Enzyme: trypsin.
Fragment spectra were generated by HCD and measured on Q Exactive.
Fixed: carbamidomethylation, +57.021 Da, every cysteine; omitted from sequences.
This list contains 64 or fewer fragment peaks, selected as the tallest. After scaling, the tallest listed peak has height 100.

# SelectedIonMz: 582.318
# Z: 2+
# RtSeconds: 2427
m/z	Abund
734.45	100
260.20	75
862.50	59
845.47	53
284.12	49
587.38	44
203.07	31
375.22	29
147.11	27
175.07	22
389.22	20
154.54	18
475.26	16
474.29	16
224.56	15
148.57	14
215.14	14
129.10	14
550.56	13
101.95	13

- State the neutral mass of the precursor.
  First m/z − 1.00728, then × 2: 1162.621 Da.

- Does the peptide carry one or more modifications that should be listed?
  No reportable modification.

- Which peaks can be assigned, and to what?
  129.10 -> y1-H2O, 147.11 -> y1, 175.07 -> a2, 203.07 -> b2, 260.20 -> y2, 284.12 -> b3-H2O, 375.22 -> y3, 389.22 -> int(QFL), 474.29 -> y4, 475.26 -> int(FLVD), 587.38 -> y5, 734.45 -> y6, 845.47 -> y7-NH3, 862.50 -> y7

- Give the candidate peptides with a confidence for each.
  DSVQFLVDIK [99%]